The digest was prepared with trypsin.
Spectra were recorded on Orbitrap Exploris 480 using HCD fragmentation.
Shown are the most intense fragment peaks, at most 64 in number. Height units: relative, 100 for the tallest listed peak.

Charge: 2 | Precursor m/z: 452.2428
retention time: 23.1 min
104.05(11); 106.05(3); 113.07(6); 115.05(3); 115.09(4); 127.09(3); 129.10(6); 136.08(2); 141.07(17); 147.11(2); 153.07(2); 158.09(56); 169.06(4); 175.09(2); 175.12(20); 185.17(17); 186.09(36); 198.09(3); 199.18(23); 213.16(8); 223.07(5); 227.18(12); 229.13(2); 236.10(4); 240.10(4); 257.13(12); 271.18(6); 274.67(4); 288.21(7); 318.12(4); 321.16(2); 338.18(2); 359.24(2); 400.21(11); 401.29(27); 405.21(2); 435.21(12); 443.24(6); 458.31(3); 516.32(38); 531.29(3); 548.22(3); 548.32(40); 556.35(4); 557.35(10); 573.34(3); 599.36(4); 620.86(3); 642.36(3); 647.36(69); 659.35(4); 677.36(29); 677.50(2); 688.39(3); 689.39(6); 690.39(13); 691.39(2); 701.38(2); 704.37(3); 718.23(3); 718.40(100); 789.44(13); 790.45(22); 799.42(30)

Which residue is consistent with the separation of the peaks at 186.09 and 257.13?
The residue mass of alanine (A) is 71.04, which matches the gap of 71.04.

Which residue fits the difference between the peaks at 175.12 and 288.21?
It works out to 113.09, which fits leucine or isoleucine (L/I) (residue mass 113.08).

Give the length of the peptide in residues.
Residues: 8.

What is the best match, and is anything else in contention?
NAAMDILR - 99%

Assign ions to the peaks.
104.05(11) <imm. M>; 106.05(3) <unknown>; 113.07(6) <unknown>; 115.05(3) <unknown>; 115.09(4) <unknown>; 127.09(3) <unknown>; 129.10(6) <unknown>; 136.08(2) <unknown>; 141.07(17) <unknown>; 147.11(2) <unknown>; 153.07(2) <unknown>; 158.09(56) <a2>; 169.06(4) <b2-17>; 175.09(2) <unknown>; 175.12(20) <y1>; 185.17(17) <unknown>; 186.09(36) <b2>; 198.09(3) <unknown>; 199.18(23) <IL-28 internal>; 213.16(8) <unknown>; 223.07(5) <unknown>; 227.18(12) <IL internal>; 229.13(2) <a3>; 236.10(4) <unknown>; 240.10(4) <b3-17>; 257.13(12) <b3>; 271.18(6) <y2-17>; 274.67(4) <unknown>; 288.21(7) <y2>; 318.12(4) <AMD internal>; 321.16(2) <unknown>; 338.18(2) <unknown>; 359.24(2) <unknown>; 400.21(11) <unknown>; 401.29(27) <y3>; 405.21(2) <unknown>; 435.21(12) <unknown>; 443.24(6) <prec-18^2>; 458.31(3) <unknown>; 516.32(38) <y4>; 531.29(3) <unknown>; 548.22(3) <unknown>; 548.32(40) <unknown>; 556.35(4) <unknown>; 557.35(10) <unknown>; 573.34(3) <unknown>; 599.36(4) <unknown>; 620.86(3) <unknown>; 642.36(3) <unknown>; 647.36(69) <y5>; 659.35(4) <unknown>; 677.36(29) <unknown>; 677.50(2) <unknown>; 688.39(3) <unknown>; 689.39(6) <unknown>; 690.39(13) <unknown>; 691.39(2) <unknown>; 701.38(2) <y6-17>; 704.37(3) <unknown>; 718.23(3) <unknown>; 718.40(100) <y6>; 789.44(13) <y7>; 790.45(22) <unknown>; 799.42(30) <unknown>

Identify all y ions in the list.
y1, y2, y3, y4, y5, y6 and y7.

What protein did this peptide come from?
PBS lyase (C3Y92_05185, A0A4P6HI03, Solidesulfovibrio carbinolicus), residues 82 to 89.

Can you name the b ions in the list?
b2 and b3.

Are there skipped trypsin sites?
No site was missed.